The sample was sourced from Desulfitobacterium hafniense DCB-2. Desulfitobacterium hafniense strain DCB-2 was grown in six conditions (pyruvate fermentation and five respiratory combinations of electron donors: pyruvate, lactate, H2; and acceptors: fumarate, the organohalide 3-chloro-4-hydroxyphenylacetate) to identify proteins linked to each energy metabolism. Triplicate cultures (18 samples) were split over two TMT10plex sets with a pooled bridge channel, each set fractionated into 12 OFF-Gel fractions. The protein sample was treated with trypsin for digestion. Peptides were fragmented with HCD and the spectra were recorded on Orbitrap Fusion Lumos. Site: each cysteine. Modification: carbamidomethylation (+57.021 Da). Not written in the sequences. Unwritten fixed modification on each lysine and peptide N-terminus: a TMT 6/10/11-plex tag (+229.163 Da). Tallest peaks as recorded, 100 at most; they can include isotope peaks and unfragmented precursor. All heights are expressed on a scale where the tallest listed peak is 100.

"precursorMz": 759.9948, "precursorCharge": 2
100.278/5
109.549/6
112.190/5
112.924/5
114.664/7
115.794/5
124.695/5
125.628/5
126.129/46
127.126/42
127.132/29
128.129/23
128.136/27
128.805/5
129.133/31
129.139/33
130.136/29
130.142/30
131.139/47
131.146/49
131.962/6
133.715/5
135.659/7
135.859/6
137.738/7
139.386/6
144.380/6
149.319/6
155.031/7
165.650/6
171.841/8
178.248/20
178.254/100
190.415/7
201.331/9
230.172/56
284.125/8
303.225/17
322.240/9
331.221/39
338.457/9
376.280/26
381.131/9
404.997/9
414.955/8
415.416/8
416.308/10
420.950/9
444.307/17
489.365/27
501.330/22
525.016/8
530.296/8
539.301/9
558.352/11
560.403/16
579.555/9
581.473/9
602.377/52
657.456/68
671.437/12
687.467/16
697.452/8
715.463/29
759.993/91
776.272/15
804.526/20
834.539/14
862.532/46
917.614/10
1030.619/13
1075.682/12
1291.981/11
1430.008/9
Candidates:
#1 TLGTIFPALK (almost certain, 99%)
Modifications: only the fixed ones; Share of listed intensity explained: 70%; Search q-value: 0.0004; From protein: DEAD_2 domain protein (Dhaf_2947, B8FYP7); Residues: 223-232; Species: Desulfitobacterium hafniense; Residues the ladder does not order: none
Interpreted peaks: 126.129 = reporter, 127.126 = reporter, 127.132 = reporter, 128.129 = reporter, 128.136 = reporter, 129.133 = reporter, 129.139 = reporter, 130.136 = reporter, 130.142 = reporter, 131.139 = reporter, 131.146 = reporter, 230.172 = intact tag, 303.225 = a1, 331.221 = b1, 376.280 = y1, 416.308 = a2, 444.307 = b2, 489.365 = y2, 501.330 = b3, 560.403 = y3, 602.377 = b4, 657.456 = y4, 687.467 = a5, 697.452 = b5-H2O, 715.463 = b5, 759.993 = prec^2, 804.526 = y5, 834.539 = a6, 862.532 = b6, 917.614 = y6, 1030.619 = b8, 1075.682 = y8